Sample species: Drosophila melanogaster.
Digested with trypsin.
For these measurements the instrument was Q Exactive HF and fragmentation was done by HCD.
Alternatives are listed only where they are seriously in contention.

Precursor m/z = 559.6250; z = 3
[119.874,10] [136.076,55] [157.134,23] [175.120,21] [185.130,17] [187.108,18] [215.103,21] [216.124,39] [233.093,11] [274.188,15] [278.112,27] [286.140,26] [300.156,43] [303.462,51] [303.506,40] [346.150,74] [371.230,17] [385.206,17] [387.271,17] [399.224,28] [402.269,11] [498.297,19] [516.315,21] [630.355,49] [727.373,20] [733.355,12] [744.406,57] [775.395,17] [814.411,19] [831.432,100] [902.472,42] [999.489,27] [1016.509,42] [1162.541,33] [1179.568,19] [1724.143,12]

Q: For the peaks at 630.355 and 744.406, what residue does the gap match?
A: A gap of 114.051 fits asparagine (N), residue mass 114.043.

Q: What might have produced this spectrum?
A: IADVVYNASNNELVR
Match confidence: 0.99

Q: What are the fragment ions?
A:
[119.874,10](?) [136.076,55](Y immonium) [157.134,23](a2) [175.120,21](y1) [185.130,17](b2) [187.108,18](internal DV-CO) [215.103,21](internal DV) [216.124,39](?) [233.093,11](?) [274.188,15](y2) [278.112,27](internal YN) [286.140,26](internal ADV) [300.156,43](b3) [303.462,51](?) [303.506,40](?) [346.150,74](?) [371.230,17](a4) [385.206,17](internal ADVV) [387.271,17](y3) [399.224,28](b4) [402.269,11](?) [498.297,19](b5) [516.315,21](y4) [630.355,49](y5) [727.373,20](y6-NH3) [733.355,12](?) [744.406,57](y6) [775.395,17](b7) [814.411,19](y7-NH3) [831.432,100](y7) [902.472,42](y8) [999.489,27](y9-NH3) [1016.509,42](y9) [1162.541,33](y10-NH3) [1179.568,19](y10) [1724.143,12](?)

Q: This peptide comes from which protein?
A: Small ribosomal subunit protein eS8 (RpS8, Q8MLY8), residues 78 to 92.